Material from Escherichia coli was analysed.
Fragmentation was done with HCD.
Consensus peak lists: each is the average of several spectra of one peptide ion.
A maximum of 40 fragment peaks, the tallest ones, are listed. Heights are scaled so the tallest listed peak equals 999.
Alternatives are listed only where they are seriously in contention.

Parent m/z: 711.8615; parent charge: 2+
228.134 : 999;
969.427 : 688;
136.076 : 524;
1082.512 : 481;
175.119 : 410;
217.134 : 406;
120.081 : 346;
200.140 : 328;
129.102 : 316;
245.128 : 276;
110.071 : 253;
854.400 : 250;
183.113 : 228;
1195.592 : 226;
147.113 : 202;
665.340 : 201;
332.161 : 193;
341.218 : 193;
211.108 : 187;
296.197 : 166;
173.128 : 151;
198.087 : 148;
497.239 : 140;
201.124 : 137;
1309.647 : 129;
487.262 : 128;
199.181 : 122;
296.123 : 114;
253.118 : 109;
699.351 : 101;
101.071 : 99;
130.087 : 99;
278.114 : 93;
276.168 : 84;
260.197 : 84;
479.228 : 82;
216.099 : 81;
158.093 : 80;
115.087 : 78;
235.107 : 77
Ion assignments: 175.119 [y1 +R], 276.168 [y2 +T], 854.400 [y6], 969.427 [y7 +D], 1082.512 [y8 +L], 1195.592 [y9 +L], 1309.647 [y10 +N], 228.134 [b2 +IN], 341.218 [b3 +L], 158.093 [y1-NH3], 211.108 [b2-NH3], 200.140 [a2], 120.081 [Imm-F]
Plausible peptides:
* INLLDDN[Methylthio]RFTR (99%)
Theoretical neutral mass: 1421.7085 Da; Explained intensity: 49%; Backbone bonds with an ion: 7 of 10